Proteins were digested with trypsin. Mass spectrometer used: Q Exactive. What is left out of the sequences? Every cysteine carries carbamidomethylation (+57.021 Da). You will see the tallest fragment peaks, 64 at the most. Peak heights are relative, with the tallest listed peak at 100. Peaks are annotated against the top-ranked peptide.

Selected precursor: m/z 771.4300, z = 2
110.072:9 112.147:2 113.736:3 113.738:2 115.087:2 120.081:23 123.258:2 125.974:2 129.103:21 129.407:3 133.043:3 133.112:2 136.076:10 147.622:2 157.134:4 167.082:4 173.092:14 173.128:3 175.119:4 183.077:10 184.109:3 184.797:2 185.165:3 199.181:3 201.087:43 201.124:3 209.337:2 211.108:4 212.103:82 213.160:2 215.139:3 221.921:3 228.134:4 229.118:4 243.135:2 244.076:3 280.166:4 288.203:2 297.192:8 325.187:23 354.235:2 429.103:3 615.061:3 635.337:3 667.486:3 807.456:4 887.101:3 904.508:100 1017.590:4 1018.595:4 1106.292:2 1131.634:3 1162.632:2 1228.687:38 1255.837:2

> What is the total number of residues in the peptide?
Residue count: 13.

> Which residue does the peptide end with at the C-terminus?
Arginine (R)

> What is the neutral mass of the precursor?
Neutral mass: 1540.845 Da; formula: (m/z − 1.00728) × 2.

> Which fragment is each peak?
- 175.119: y1
- 288.203: y2
- 807.456: y6
- 904.508: y7
- 1017.590: y8
- 1131.634: y9
- 1228.687: y10
- 201.087: b2
- 183.077: b2-H2O
- 173.092: a2
- 184.109: internal PN-CO
- 212.103: internal PN
- 228.134: internal NI
- 325.187: internal IPN
- 120.081: Imm-F
- 1018.595: y8 M+1

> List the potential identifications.
EAIPNIPFQMLLR, 99%

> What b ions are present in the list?
b2.